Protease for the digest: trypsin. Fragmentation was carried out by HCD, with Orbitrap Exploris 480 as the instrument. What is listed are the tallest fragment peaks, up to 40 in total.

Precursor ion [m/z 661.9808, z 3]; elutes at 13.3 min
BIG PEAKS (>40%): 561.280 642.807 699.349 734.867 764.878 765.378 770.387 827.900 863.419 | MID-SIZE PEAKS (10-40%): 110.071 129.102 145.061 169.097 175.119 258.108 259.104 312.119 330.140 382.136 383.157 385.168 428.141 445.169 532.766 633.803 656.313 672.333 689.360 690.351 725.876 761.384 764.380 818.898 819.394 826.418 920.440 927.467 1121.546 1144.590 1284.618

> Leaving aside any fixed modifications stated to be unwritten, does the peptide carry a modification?
No, none.

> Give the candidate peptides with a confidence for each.
SGNADAALYGHTHQAVSER
Confidence in the match: 99%

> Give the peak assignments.
827.900 y15²⁺ | 734.867 y13²⁺ | 770.387 y14²⁺ | 642.807 y11²⁺ | 699.349 y12²⁺ | 561.280 y10²⁺ | 863.419 y16²⁺ | 259.104 b3 | 927.467 y8 | 826.418 y7 | 1121.546 y10 | 689.360 y6 | 532.766 y9²⁺ | 330.140 b4 | 428.141 b5-NH3 | 145.061 b2 | 175.119 y1 | 110.071 imm(H) | 819.394 y15-NH3²⁺ | 761.384 y14-H2O²⁺ | 690.351 y12-H2O²⁺ | 445.169 b5 | 1284.618 y11 | 818.898 y15-H2O²⁺ | 672.333 y6-NH3 | 633.803 y11-H2O²⁺ | 920.440 y17²⁺ | 258.108 int ADA

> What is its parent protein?
Phosphodiesterase, MJ0936 family (Amuc_0099, B2ULQ0), residues 110 to 128.

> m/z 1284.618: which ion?
Identity of m/z 1284.618: y11 - the last 11 residues (YGHTHQAVSER), charge 1+.

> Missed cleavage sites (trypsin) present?
None.